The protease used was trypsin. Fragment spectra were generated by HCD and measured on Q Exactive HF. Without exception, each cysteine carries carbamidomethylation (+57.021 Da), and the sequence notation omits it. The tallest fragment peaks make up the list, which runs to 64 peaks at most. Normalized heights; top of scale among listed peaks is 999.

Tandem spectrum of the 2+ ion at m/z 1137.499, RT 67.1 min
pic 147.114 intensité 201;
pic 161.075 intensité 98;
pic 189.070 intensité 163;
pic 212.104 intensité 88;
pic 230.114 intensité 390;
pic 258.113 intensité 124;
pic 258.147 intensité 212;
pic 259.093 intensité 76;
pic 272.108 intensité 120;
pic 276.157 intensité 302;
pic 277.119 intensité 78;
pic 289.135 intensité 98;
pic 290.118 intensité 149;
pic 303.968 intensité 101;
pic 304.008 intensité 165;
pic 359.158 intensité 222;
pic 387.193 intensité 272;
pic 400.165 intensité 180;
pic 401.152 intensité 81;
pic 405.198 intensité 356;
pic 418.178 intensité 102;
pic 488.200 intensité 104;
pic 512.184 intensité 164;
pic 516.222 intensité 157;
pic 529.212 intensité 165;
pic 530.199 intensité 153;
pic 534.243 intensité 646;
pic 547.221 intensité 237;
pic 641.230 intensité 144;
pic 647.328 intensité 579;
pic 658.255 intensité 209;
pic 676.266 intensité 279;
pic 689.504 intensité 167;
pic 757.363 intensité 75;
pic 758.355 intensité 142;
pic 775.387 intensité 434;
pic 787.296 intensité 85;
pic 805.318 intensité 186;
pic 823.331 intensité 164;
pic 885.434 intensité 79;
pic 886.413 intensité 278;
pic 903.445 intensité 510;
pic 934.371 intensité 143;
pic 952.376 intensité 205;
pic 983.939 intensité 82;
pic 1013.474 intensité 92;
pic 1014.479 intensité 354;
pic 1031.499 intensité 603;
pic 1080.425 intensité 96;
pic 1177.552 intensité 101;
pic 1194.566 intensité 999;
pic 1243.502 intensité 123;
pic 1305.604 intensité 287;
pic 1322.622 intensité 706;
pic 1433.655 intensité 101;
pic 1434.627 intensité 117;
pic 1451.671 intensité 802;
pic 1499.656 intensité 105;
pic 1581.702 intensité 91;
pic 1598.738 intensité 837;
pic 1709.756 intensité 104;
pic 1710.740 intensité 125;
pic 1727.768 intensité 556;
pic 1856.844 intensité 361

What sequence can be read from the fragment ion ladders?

For precursor m/z 1137.499 and charge 2+: neutral mass 2272.983 Da.

y series, read from the C-terminus, beginning at water plus a proton (19.018):
y1 147.114: +128.096 = K
y2 276.157: +129.043 = E
y3 405.198: +129.041 = E
y4 534.243: +129.045 = E
y5 647.328: +113.085 = L/I
y6 775.387: +128.059 = Q
y7 903.445: +128.058 = Q
y8 1031.499: +128.054 = Q
y9 1194.566: +163.067 = Y
y10 1322.622: +128.056 = Q
y11 1451.671: +129.049 = E
y12 1598.738: +147.067 = F
y13 1727.768: +129.030 = E
Taking the last y ion from MH+ leaves 546.22 = an unread stretch

b ions, from the N-terminus, starting at a proton (1.007):
b2 189.070: +188.063 = a mass that would fit G + M, or S + T
b3 290.118: +101.048 = T
b4 418.178: +128.060 = Q
b5 547.221: +129.043 = E
b6 676.266: +129.045 = E
b7 823.331: +147.065 = F
b8 952.376: +129.045 = E
b9 1080.425: +128.049 = Q
b10 1243.502: +163.077 = Y

So far the sequence reads [gap 188.063]TQEEFEQYQQQLEEEK, with masses in place of the unread parts. L is written for L/I.

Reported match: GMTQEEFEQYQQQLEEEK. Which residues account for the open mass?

188.063 = GM (calculated 188.062)
Peptide mass: 2272.979 Da (calculated).

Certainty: very strong, 99%
Interpreted peaks:
m/z 147.11: y1
m/z 161.08: a2
m/z 189.07: b2
m/z 212.10: internal-TQ-H2O
m/z 230.11: internal-TQ
m/z 258.15: y2-H2O
m/z 259.09: internal-EE
m/z 272.11: b3-H2O
m/z 276.16: y2
m/z 277.12: internal-EF
m/z 290.12: b3
m/z 359.16: internal-TQE
m/z 387.19: y3-H2O
m/z 400.17: b4-H2O
m/z 401.15: b4-NH3
m/z 405.20: y3
m/z 418.18: b4
m/z 488.20: internal-TQEE
m/z 529.21: b5-H2O
m/z 530.20: b5-NH3
m/z 534.24: y4
m/z 547.22: b5
m/z 647.33: y5
m/z 658.26: b6-H2O
m/z 676.27: b6
m/z 758.36: y6-NH3
m/z 775.39: y6
m/z 805.32: b7-H2O
m/z 823.33: b7
m/z 885.43: y7-H2O
m/z 886.41: y7-NH3
m/z 903.45: y7
m/z 934.37: b8-H2O
m/z 952.38: b8
m/z 983.94: y15-H2O++
m/z 1014.48: y8-NH3
m/z 1031.50: y8
m/z 1080.43: b9
m/z 1177.55: y9-NH3
m/z 1194.57: y9
m/z 1243.50: b10
m/z 1305.60: y10-NH3
m/z 1322.62: y10
m/z 1433.66: y11-H2O
m/z 1451.67: y11
m/z 1581.70: y12-NH3
m/z 1598.74: y12
m/z 1709.76: y13-H2O
m/z 1727.77: y13
m/z 1856.84: y14